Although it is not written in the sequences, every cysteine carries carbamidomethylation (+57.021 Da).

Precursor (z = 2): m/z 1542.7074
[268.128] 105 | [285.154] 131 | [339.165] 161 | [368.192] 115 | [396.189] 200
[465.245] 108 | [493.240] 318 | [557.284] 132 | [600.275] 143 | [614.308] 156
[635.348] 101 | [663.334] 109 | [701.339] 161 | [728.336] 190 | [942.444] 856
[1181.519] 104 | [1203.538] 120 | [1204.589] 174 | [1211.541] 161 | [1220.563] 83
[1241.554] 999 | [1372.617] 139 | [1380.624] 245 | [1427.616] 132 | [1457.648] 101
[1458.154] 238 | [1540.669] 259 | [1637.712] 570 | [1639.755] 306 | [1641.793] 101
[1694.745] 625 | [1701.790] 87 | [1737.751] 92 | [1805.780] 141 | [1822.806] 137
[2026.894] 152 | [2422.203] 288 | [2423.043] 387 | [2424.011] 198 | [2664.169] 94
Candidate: GLP(ox)GPPGAP(ox)GPQGFQGPP(ox)GEP(ox)GEP(ox)GASGPMGPR (very low, 30%)
Precursor neutral mass: 3083.400 Da
Fragment matches: 268.128 int(P(ox)GP) | 339.165 int(PGAP(ox)) | 396.189 int(P(ox)GPQ) | 493.240 int(P(ox)GPPGA) | 557.284 y5 | 600.275 int(P(ox)GPQGF) | 614.308 y6 | 635.348 a8 | 663.334 b8 | 701.339 y7 | 942.444 y10 | 1211.541 y25²⁺ | 1241.554 y13 | 1372.617 y29²⁺ | 1427.616 y15 | 1457.648 y31²⁺ | 1458.154 y31²⁺ 13C | 1540.669 y16 | 1637.712 y17 | 1694.745 y18 | 1805.780 y19-NH3 | 1822.806 y19 | 2026.894 y21

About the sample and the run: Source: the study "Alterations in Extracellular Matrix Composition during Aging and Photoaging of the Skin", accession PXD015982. The sample was sourced from Homo sapiens. The study examines how intrinsic aging and photoaging change the proteomic composition of the human dermal extracellular matrix. Skin from six donors in two groups (likely young and aged) was sampled at the hip, the inner arm (sun-protected) and the forearm (sun-exposed). Each sample was split into sequential cellular, soluble ECM and insoluble ECM fractions, which were analysed separately. Cryo-milled skin was extracted step-wise into a cellular fraction (NaCl/CHAPS), a soluble ECM fraction (chaotrope) and an insoluble ECM fraction (CNBr digest). Each fraction was digested by FASP with trypsin and analysed by nanoLC C18 120-min gradient on an LTQ Orbitrap Velos with top-20 CID. Sample conditions: material: skin, inner arm (sun-protected). Enzyme: trypsin. Acquired on LTQ Orbitrap Velos.